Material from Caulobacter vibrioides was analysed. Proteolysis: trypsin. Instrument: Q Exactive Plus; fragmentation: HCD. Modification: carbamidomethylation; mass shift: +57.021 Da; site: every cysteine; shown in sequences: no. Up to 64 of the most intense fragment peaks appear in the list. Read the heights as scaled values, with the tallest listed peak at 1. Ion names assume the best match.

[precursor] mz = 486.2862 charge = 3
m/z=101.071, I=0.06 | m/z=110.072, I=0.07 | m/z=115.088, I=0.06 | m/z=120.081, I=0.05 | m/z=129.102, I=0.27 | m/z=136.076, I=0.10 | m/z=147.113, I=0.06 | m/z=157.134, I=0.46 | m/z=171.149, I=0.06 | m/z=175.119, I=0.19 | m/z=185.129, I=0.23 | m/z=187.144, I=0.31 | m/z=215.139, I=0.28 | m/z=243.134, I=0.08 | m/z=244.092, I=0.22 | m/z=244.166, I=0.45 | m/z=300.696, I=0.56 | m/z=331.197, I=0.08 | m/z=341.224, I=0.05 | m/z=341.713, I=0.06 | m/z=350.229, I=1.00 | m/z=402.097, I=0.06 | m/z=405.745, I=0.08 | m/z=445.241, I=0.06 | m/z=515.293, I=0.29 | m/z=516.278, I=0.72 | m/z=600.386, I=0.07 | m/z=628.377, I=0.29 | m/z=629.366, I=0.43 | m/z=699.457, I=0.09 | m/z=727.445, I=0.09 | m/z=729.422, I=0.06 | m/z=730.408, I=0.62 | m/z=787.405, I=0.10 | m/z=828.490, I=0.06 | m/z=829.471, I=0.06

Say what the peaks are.
- 129.102: y1-H2O
- 147.113: y1
- 157.134: internal IA-CO
- 185.129: internal IA
- 187.144: internal TI-CO
- 215.139: internal TI
- 243.134: internal EL
- 244.166: y2
- 331.197: y3
- 405.745: b7-H2O^2
- 445.241: y4
- 515.293: b4
- 516.278: y5
- 600.386: a5
- 628.377: b5
- 629.366: y6
- 727.445: b6
- 730.408: y7
- 828.490: b7
- 829.471: y8

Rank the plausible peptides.
RKTELVTIANSPK
Chance of being right: 99%

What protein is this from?
Probable peptidoglycan D,D-transpeptidase FtsI (ftsI, B8H0A0), residues 569 to 581.

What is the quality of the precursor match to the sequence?
The calculated m/z comes out at 486.2876, for an error of -2.8 ppm.